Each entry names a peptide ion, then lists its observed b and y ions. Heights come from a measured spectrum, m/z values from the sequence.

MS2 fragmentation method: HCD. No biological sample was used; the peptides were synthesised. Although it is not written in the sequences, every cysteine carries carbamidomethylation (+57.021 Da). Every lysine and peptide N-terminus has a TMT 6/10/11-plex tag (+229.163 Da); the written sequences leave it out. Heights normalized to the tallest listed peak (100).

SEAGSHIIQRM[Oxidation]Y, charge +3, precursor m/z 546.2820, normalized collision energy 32
(182.081 3)[y1] (317.202 1)[b1] (329.117 1)[y2] (399.701 90)[b6 2+] (446.245 10)[b2] (456.243 25)[b7 2+] (485.218 4)[y3] (488.755 6)[y7 2+] (512.785 10)[b8 2+] (517.282 6)[b3]
(574.303 25)[b4] (576.814 5)[b9 2+] (596.301 3)[y10 2+] (613.276 20)[y4] (654.865 2)[b10 2+] (661.335 100)[b5] (726.360 59)[y5] (728.382 3)[b11 2+] (798.394 20)[b6] (839.444 30)[y6]
(911.478 1)[b7] (976.503 1)[y7]

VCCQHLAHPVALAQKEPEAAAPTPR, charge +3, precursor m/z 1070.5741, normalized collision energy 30
(175.119 6)[y1] (272.172 11)[y2] (329.239 25)[b1] (457.712 13)[b5 2+] (470.272 20)[y4] (489.269 9)[b2] (541.309 7)[y5] (549.773 25)[b7 2+] (612.346 6)[y6] (618.302 44)[b8 2+]
(649.300 9)[b3] (683.383 22)[y7] (698.393 13)[y11 2+] (716.363 17)[b10 2+] (751.882 37)[b11 2+] (762.423 13)[y12 2+] (777.359 16)[b4] (797.941 19)[y13 2+] (808.424 25)[b12 2+] (843.942 22)[b13 2+]
(854.483 12)[y14 2+] (890.002 14)[y15 2+] (909.479 70)[y9] (914.417 31)[b5] (988.062 100)[y17 2+] (1027.501 28)[b6] (1038.521 62)[y10] (1056.592 60)[y18 2+] (1086.600 17)[b15 2+] (1092.110 39)[y19 2+]
(1098.539 37)[b7] (1148.652 18)[y20 2+] (1151.122 59)[b16 2+] (1217.182 17)[y21 2+] (1235.598 47)[b8] (1264.169 22)[b18 2+] (1335.206 11)[b20 2+] (1370.725 10)[b21 2+] (1395.779 11)[y11] (1523.838 13)[y12]

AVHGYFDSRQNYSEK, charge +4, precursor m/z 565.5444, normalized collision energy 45
(269.171 45)[b3 2+] (297.682 19)[b4 2+] (301.207 67)[b1] (376.276 46)[y1] (379.213 3)[b5 2+] (400.276 100)[b2] (505.318 12)[y2] (537.335 9)[b3] (592.350 17)[y3] (594.356 11)[b4]
(620.828 17)[y8 2+] (678.341 5)[y9 2+] (751.875 4)[y10 2+] (752.878 3)[b11 2+] (755.414 8)[y4] (861.918 3)[y12 2+] (869.457 6)[y5] (997.515 3)[y6]

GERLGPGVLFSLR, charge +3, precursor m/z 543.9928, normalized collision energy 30
(175.119 76)[y1] (286.671 23)[b3 2+] (288.203 5)[y2] (318.197 3)[y5 2+] (371.724 11)[b5 2+] (375.235 7)[y3] (416.234 7)[b2] (444.769 24)[y8 2+] (448.761 4)[b7 2+] (473.279 5)[y9 2+]
(498.295 15)[b8 2+] (522.303 36)[y4] (554.837 40)[b9 2+] (607.872 9)[y11 2+] (628.372 48)[b10 2+] (635.388 42)[y5] (671.888 100)[b11 2+] (672.393 73)[y12 2+] (728.430 62)[b12 2+] (734.456 7)[y6]
(791.477 21)[y7] (888.530 23)[y8] (945.552 15)[y9] (1058.636 10)[y10]

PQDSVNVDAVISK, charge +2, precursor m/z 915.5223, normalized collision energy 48
(327.223 3)[b1] (376.276 27)[y1] (455.282 25)[b2] (463.308 38)[y2] (570.308 100)[b3] (576.392 13)[y3] (657.341 39)[b4] (675.460 3)[y4] (746.497 5)[y5] (756.409 13)[b5]
(870.452 26)[b6] (969.520 4)[b7] (1084.547 15)[b8] (1155.584 3)[b9]

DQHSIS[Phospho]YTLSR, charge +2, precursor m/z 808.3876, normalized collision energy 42
(175.119 56)[y1] (262.151 16)[y2] (345.197 100)[b1] (375.235 12)[y3] (473.256 53)[b2] (476.283 12)[y4] (610.315 39)[b3] (639.346 9)[y5] (697.347 33)[b4]

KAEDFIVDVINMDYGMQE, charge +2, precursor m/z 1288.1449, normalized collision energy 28
(276.119 33)[y2] (587.428 33)[b1] (627.244 33)[y5] (738.429 56)[b9 2+] (742.271 11)[y6] (787.508 11)[b3] (794.971 33)[b10 2+] (851.993 33)[b11 2+] (873.312 22)[y7] (902.535 33)[b4]
(917.513 22)[b12 2+] (975.026 100)[b13 2+] (987.355 33)[y8] (1049.603 11)[b5] (1056.558 44)[b14 2+] (1085.069 44)[b15 2+] (1150.589 22)[b16 2+] (1162.687 22)[b6] (1261.756 33)[b7] (1376.783 44)[b8]
(1475.851 22)[b9] (1588.935 22)[b10]

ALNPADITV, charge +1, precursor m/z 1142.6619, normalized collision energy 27
(301.207 11)[b1] (414.291 17)[b2] (528.334 68)[b3] (615.335 13)[y6] (625.387 3)[b4] (696.424 16)[b5] (729.378 5)[y7] (811.451 100)[b6] (924.535 58)[b7] (1025.583 26)[b8]